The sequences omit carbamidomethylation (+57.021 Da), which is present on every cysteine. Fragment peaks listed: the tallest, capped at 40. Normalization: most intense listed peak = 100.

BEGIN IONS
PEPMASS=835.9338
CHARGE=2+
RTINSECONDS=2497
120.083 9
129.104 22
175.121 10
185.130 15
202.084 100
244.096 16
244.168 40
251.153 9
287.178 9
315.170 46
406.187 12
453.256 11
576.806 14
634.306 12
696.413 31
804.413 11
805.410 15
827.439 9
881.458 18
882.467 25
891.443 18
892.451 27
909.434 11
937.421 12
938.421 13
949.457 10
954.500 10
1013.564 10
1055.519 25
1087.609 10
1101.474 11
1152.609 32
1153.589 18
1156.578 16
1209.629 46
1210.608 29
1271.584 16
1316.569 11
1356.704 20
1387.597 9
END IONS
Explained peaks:
mz,ion
120.083,imm. F
129.104,y1-H2O
202.084,b2
244.168,y2
287.178,a3
315.170,b3
576.806,y10 2+
696.413,y6
954.500,y8
1152.609,y10
1209.629,y11
1356.704,y12
Candidate sequences:
1. SNIFGPTEEPQNIPK	0.99
Mods: none; Calculated mass: 1669.8312 Da; Mass error: +13.1 ppm; Protein match: Jupiter microtubule associated homolog 2 (JPT2, Q9H910); Residues: 45-59; Observed mass: 1669.853 Da; Peptide ends: one end was not made by the enzyme; Residues whose order the peaks leave open: S1-N2, P6-T7, P10-I13, P14-K15

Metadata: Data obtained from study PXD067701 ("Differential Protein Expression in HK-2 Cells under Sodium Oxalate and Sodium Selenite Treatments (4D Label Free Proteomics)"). Taxon: Homo sapiens. Conditions of this sample: strain: HK-2; material: cells. Proteolysis was carried out with trypsin. The fragmentation method was HCD, and the measurements were made on Q Exactive.